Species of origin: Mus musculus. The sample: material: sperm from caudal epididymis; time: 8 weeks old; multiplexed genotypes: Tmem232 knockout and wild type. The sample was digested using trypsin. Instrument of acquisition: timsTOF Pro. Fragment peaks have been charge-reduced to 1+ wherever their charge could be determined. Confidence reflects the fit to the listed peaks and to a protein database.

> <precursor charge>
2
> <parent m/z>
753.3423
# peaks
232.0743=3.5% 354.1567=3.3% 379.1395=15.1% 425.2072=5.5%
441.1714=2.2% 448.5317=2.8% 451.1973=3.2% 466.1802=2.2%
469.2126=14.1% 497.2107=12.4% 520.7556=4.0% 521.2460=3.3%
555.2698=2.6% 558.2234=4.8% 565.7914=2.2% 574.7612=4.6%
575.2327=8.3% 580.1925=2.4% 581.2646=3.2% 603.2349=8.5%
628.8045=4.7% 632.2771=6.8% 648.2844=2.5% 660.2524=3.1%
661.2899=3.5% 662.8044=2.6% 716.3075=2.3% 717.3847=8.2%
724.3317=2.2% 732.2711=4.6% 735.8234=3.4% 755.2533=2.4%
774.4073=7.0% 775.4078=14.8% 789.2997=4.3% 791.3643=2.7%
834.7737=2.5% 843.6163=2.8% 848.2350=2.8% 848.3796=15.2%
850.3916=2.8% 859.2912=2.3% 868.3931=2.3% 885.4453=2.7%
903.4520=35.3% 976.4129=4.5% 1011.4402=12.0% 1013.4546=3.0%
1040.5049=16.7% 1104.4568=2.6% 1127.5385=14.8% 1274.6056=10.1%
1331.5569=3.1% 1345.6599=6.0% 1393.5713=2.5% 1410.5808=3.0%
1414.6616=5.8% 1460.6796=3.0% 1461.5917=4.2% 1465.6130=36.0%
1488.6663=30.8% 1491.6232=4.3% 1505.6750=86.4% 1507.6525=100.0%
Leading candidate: C[+57.0215]AFSHEGSVQLDR
Estimated probability: 99%
Modifications: carbamidomethylation on C1 | Calculated monoisotopic mass: 1504.6729 Da | Precursor error: -1.9 ppm | Residues whose order the peaks leave open: S8-D12
Fragment annotation: 717.3847 y6, 774.4073 y7, 903.4520 y8, 1040.5049 y9, 520.7556 y9++, 1127.5385 y10, 1274.6056 y11, 1345.6599 y12, 232.0743 b2, 379.1395 b3, 466.1802 b4, 603.2349 b5, 732.2711 b6, 789.2997 b7, 1331.5569 b12, 885.4453 y8-H2O, 555.2698 y10-H2O++, 628.8045 y11-H2O++, 575.2327 a5, 1505.6750 prec